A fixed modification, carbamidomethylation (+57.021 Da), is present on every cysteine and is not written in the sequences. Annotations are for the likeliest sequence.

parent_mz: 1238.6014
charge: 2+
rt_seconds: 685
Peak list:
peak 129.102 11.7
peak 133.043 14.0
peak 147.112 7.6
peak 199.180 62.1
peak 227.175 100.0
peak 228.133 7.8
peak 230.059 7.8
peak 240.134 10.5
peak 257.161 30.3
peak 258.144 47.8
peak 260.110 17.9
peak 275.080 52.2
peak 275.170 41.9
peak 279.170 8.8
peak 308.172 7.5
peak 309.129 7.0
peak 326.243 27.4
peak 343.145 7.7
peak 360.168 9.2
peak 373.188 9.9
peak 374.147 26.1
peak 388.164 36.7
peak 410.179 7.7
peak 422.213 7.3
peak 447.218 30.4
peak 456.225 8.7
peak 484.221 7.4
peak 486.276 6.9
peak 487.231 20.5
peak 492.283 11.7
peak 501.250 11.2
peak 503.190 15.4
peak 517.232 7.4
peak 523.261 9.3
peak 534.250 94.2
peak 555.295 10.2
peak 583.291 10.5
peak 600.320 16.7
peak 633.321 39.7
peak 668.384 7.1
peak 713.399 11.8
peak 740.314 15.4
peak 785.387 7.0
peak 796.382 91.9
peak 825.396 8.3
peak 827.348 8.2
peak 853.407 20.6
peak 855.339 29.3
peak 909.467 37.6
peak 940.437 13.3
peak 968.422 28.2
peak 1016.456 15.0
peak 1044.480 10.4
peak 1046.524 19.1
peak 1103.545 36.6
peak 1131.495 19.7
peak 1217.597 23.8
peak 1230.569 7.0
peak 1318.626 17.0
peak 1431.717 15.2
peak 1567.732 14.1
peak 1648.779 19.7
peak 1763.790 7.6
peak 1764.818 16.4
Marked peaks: 147.112 y1, 275.170 y2, 447.218 y4, 534.250 y5, 633.321 y6, 796.382 y7, 909.467 y8, 1046.524 y9, 1103.545 y10, 1217.597 y11, 1318.626 y12, 1431.717 y13, 1648.779 y15, 1763.790 y16, 227.175 b2, 326.243 b3, 486.276 b4, 600.320 b5, 713.399 b6, 1567.732 b14, 129.102 y1-H2O, 257.161 y2-H2O, 258.144 y2-NH3, 583.291 b5-NH3, 199.180 a2, 228.133 internal NI, 275.080 internal CN, 308.172 internal GHI, 309.129 internal NGH, 373.188 internal LVC, 374.147 internal VCN, 388.164 internal CNI, 410.179 internal TNGH, 422.213 internal NGHI, 487.231 internal LVCN, 503.190 internal CNID, 133.043 immonium C(cam)
ID: LLVCNIDGCLTNGHIYVSGDQK (firm)
Molecular formula: C105H170N30O35S2
Theoretical neutral mass: 2475.1886 Da
Precursor error: -0.2 ppm
Share of listed intensity explained: 76%
Cleavages seen: 18 of 21
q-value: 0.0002
Order not fixed by the main ion series: G8-C9, G19-D20

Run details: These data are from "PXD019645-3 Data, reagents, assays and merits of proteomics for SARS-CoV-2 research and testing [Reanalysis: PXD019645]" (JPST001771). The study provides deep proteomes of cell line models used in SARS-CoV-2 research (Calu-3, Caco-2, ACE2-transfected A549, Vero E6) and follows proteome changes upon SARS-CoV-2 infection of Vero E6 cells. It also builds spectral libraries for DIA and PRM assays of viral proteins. Sample details: material: cells. The protease here was trypsin. What were the spectra measured on? Orbitrap Fusion Lumos.